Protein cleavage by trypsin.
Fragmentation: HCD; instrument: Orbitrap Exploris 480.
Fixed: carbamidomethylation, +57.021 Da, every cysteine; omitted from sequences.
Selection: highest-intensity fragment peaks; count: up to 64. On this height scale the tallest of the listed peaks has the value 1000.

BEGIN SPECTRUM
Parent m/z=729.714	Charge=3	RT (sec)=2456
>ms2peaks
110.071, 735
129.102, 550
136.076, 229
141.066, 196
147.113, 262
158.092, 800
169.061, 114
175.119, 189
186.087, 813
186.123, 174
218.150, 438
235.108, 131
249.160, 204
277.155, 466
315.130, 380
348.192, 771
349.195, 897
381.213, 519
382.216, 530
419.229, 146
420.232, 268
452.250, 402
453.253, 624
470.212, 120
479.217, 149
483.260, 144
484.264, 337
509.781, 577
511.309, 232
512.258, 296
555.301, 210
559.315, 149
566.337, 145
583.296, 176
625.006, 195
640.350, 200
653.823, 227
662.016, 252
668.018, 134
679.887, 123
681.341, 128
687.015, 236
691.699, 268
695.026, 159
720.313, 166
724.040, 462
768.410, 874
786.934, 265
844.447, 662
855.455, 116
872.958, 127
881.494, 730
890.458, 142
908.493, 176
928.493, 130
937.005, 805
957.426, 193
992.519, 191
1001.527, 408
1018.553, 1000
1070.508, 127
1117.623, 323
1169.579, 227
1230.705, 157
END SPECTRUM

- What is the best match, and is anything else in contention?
  NAEGKDDVQLVHIQEAHRK
Certainty: secure, 99%

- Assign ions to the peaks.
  {"immonium H": 110.07, "y1-H2O": 129.10, "y1": 147.11, "a2": 158.09, "b2-NH3": 169.06, "b2": 186.09, "internal GK": 186.12, "b3": 315.13, "b9-H2O++": 470.21, "b9++": 479.22, "y8++": 509.78, "y4": 511.31, "y9++": 559.32, "y16+++": 625.01, "y5": 640.35, "b12++": 653.82, "y17+++": 668.02, "y11++": 679.89, "y18+++": 691.70, "parent-NH3+++": 724.04, "y6": 768.41, "y13++": 786.93, "y14++": 844.45, "y7": 881.49, "y15++": 908.49, "y16-NH3++": 928.49, "y16++": 937.01, "b9": 957.43, "y17-H2O++": 992.52, "y17++": 1001.53, "y8": 1018.55, "b10": 1070.51, "y9": 1117.62, "b11": 1169.58, "y10": 1230.71}